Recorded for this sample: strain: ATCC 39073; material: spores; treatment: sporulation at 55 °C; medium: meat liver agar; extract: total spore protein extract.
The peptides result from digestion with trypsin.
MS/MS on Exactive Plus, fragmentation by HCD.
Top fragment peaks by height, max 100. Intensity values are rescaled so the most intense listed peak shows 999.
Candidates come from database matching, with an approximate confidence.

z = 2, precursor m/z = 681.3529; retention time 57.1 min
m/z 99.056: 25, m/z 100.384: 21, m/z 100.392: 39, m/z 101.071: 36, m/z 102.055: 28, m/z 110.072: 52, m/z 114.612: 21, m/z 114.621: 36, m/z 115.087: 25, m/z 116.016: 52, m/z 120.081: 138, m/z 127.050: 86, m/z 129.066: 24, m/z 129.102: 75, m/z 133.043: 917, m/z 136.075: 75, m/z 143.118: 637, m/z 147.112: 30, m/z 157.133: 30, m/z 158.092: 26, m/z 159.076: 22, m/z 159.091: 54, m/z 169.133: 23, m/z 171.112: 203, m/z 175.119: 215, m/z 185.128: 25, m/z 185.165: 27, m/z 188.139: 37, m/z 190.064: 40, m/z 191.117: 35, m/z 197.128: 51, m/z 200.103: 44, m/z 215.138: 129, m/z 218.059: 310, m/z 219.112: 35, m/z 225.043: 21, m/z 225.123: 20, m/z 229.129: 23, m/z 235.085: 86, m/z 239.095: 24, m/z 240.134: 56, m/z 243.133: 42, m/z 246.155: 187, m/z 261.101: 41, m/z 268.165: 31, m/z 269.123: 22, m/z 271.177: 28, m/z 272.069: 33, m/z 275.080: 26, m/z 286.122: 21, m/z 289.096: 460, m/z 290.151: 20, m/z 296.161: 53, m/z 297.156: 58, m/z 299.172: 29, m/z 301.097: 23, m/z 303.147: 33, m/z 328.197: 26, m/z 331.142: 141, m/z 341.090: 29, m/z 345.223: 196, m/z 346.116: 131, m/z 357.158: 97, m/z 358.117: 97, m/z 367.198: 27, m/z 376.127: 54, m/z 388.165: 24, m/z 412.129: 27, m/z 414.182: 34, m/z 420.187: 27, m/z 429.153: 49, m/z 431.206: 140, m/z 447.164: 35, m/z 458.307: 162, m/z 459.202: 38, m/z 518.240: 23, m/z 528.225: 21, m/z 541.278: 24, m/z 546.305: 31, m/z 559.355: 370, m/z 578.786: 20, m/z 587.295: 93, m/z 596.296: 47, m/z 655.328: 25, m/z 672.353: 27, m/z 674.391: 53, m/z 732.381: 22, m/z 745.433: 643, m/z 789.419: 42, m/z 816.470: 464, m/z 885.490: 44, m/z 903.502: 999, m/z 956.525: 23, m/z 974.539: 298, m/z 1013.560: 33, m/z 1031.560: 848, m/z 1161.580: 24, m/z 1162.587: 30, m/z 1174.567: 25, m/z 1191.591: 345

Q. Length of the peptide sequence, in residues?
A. A total of 13 residues.

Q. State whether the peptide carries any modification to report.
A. Yes - carbamidomethylation on C3.

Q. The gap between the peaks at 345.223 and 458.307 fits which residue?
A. gap=113.084; residue=leucine or isoleucine (L/I); residue mass=113.084

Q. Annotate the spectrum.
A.
m/z 903.502: y8
m/z 133.043: immonium C(cam)
m/z 1031.560: y10
m/z 745.433: y6
m/z 143.118: a2
m/z 816.470: y7
m/z 289.096: int(C[Carbamidomethyl]GA)
m/z 559.355: y5
m/z 1191.591: y11
m/z 218.059: int(C[Carbamidomethyl]G)
m/z 974.539: y9
m/z 175.119: y1
m/z 171.112: b2
m/z 345.223: y3
m/z 246.155: y2
m/z 458.307: y4
m/z 331.142: b3
m/z 431.206: a5
m/z 215.138: int(TI)
m/z 587.295: y11-H2O^2
m/z 376.127: int(C[Carbamidomethyl]GAS)
m/z 159.091: immonium W
m/z 197.128: int(TI-H2O)
m/z 596.296: y11^2
m/z 885.490: y8-H2O
m/z 190.064: int(C[Carbamidomethyl]G-CO)
m/z 459.202: b5
m/z 101.071: int(GA-CO)
m/z 303.147: a3
m/z 672.353: p-H2O^2
m/z 158.092: y1-NH3
m/z 328.197: y3-NH3
m/z 1174.567: y11-NH3
m/z 388.165: b4
m/z 129.066: int(GA)
m/z 229.129: y2-NH3
m/z 956.525: y9-H2O
m/z 159.076: int(AS)
m/z 528.225: b6-H2O

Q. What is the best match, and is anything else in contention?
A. GIC[Carbamidomethyl]GASAWTIVAR
Est. probability: 99%